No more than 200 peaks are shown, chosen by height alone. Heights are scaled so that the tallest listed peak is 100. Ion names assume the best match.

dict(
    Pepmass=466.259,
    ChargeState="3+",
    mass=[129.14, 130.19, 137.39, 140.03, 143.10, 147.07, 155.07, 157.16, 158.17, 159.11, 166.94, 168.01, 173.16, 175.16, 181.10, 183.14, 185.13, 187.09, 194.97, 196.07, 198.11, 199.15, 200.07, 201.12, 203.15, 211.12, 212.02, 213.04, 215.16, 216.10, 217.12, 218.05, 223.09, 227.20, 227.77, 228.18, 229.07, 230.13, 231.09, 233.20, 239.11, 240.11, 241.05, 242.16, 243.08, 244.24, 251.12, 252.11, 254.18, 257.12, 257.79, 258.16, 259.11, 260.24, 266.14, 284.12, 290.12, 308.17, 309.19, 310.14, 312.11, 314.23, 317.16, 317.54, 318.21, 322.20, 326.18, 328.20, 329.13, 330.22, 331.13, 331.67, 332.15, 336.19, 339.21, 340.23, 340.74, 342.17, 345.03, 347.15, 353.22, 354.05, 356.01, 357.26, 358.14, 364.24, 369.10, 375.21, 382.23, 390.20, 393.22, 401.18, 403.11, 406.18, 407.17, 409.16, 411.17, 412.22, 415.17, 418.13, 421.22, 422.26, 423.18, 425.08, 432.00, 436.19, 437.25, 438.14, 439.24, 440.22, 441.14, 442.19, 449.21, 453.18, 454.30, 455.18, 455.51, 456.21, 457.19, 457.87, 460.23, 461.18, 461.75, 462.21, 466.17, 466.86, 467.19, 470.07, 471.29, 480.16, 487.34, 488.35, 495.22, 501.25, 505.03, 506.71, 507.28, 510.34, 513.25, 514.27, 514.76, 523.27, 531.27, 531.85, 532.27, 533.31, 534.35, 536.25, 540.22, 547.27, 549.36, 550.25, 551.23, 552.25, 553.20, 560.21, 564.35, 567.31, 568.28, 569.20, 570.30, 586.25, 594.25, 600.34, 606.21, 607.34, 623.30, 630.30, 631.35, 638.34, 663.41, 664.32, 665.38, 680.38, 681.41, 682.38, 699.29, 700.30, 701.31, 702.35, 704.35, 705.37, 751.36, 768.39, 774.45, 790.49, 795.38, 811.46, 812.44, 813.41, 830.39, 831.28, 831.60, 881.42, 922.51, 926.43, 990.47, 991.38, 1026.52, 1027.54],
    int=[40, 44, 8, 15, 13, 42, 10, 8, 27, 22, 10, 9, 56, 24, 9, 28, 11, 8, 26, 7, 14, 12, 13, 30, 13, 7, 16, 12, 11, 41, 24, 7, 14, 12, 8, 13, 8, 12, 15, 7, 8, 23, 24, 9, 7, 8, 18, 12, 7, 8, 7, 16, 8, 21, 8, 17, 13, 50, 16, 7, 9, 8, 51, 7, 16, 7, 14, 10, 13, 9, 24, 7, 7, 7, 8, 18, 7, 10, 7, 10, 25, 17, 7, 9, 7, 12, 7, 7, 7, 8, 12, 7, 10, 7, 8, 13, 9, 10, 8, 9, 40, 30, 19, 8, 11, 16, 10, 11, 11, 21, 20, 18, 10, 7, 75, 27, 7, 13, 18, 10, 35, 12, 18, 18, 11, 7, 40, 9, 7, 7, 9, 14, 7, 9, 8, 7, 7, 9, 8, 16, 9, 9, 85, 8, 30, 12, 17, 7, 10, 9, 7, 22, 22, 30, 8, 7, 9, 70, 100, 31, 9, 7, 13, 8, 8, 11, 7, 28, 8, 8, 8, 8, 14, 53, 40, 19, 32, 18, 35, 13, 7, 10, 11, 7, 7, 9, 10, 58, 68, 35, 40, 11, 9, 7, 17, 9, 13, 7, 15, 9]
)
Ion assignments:
147.07 → y1 +K
260.24 → y2 +I
317.16 → y3 +G
454.30 → y4 +H
567.31 → y5 +L
680.38 → y6 +L
340.74 → y6++
811.46 → y7 +M
406.18 → y7++
1026.52 → y9 +SQ
258.16 → b2 +QE
586.25 → b5 +ISQ
830.39 → b7 +ML
129.14 → y1-H2O
436.19 → y4-H2O
549.36 → y5-H2O
241.05 → b2-NH3
440.22 → b4-H2O
568.28 → b5-H2O
460.23 → parent-H2O+++
455.18 → y4 M+1
569.20 → b5-H2O M+1
831.28 → b7 M+1
1027.54 → y9 M+1
Leading candidate: QEISQMLLHGIK
Confidence: 0.99
Mods: none
Molecular formula: C61H105N17O18S
Bond coverage: 9 of 11
From protein: Ribosome-binding factor A (rbfA, Q110L1)
Precursor neutral mass: 1395.755 Da
Stretches of unproven order: Q1-E2, S4-Q5

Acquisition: Species: Trichodesmium erythraeum IMS101. Recorded for this sample: strain: IMS101. For digestion, trypsin was used. Instrument for these spectra: Orbitrap Fusion. Fragment tolerance: 0.5 m/z.